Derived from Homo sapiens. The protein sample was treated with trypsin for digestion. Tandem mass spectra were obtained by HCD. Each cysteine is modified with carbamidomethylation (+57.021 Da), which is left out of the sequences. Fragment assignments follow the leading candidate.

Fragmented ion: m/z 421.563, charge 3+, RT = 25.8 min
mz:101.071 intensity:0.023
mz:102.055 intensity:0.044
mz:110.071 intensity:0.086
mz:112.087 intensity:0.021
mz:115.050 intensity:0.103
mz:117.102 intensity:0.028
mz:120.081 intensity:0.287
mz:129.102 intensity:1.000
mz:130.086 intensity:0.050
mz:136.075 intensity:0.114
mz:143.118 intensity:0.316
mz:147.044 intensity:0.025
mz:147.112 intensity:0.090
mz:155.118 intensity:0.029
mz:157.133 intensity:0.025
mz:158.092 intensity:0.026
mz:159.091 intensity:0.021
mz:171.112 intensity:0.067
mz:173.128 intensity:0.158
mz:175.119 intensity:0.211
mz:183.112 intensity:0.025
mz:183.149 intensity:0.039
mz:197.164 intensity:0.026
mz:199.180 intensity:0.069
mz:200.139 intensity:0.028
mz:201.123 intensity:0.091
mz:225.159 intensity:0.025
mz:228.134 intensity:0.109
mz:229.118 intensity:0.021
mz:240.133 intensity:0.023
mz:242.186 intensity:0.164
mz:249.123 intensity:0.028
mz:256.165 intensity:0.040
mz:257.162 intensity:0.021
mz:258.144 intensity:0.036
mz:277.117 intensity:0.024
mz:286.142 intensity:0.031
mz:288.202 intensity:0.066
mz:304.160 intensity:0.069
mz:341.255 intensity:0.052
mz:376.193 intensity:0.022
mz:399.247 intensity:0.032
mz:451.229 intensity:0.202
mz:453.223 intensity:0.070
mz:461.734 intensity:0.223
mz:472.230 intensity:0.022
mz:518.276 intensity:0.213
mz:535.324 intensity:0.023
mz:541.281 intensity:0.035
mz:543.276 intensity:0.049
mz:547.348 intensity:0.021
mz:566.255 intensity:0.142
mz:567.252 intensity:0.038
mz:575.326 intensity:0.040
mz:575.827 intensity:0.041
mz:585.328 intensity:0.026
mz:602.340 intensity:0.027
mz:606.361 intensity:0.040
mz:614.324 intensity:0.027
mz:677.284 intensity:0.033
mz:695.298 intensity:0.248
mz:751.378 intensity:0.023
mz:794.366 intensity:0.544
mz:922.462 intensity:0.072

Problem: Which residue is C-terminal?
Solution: The residue is arginine (R).

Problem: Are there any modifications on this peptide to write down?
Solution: No, there is none to report.

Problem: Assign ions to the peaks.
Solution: 102.055 (immonium E), 112.087 (immonium R-NH3), 115.050 (b2), 120.081 (immonium F), 143.118 (int. GI-CO), 158.092 (y1-NH3), 171.112 (int. GI), 175.119 (y1), 200.139 (a3), 201.123 (int. VE-CO), 228.134 (b3), 229.118 (int. VE), 242.186 (int. LK), 249.123 (int. FE-CO), 277.117 (int. FE), 304.160 (y2), 341.255 (int. LKV), 451.229 (y3), 453.223 (y7-NH3²⁺), 461.734 (y7²⁺), 518.276 (y8²⁺), 566.255 (y4), 677.284 (y5-H2O), 695.298 (y5), 794.366 (y6), 922.462 (y7)

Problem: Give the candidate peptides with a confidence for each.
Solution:
1. GGILKVEDFER, 99%

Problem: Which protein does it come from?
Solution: Nucleoside diphosphate phosphatase ENTPD5 (ENTPD5, O75356), residues 347 to 357.

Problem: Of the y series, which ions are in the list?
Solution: y1, y2, y3, y4, y5, y6, y7 and y8.